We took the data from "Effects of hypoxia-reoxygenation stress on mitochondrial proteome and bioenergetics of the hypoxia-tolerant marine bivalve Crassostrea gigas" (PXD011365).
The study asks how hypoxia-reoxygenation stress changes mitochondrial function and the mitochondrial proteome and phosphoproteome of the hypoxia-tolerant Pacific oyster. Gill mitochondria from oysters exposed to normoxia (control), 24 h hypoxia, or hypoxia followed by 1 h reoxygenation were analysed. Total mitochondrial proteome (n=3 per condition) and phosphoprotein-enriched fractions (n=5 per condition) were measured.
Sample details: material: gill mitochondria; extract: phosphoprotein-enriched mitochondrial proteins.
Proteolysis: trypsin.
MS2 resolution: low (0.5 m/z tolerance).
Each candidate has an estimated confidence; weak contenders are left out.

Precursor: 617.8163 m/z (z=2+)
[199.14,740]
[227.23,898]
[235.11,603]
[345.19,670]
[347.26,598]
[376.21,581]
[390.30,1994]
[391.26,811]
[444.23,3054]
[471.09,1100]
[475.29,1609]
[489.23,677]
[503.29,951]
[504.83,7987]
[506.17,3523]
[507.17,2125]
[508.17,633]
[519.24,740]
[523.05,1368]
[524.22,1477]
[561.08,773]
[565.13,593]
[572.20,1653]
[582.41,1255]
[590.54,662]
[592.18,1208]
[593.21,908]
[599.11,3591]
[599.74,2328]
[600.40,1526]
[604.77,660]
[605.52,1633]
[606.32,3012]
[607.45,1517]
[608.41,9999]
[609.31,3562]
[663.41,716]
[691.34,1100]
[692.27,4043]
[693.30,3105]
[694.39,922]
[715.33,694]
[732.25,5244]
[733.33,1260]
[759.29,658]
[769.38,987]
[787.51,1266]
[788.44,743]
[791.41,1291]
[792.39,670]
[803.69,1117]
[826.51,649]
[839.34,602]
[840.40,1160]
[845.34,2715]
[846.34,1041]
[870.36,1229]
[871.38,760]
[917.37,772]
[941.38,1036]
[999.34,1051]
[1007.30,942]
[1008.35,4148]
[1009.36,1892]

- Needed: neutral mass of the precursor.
  1233.618 Da, i.e. (m/z − 1.00728) × 2.

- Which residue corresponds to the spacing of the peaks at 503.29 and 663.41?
  It works out to 160.12, which fits cysteine (C) with carbamidomethylation (residue mass 160.03).

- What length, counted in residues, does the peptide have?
  The peptide is 10 residues long.

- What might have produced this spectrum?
  ILYIC(+57.02)QPDGR
Chance of being right: 0.99

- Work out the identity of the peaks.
  608.41 parent-H2O 2+; 504.83 y8 2+; 732.25 y6; 1008.35 y8; 444.23 y4; 845.34 y7; 390.30 b3; 1009.36 y8 iso1; 572.20 y5; 475.29 a4; 791.41 b6; 733.33 y6 iso1; 870.36 b7-H2O; 846.34 y7 iso1; 503.29 b4; 227.23 b2; 199.14 a2; 663.41 b5; 715.33 y6-NH3; 792.39 b6 iso1; 347.26 y3

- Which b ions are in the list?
  b2, b3, b4, b5 and b6.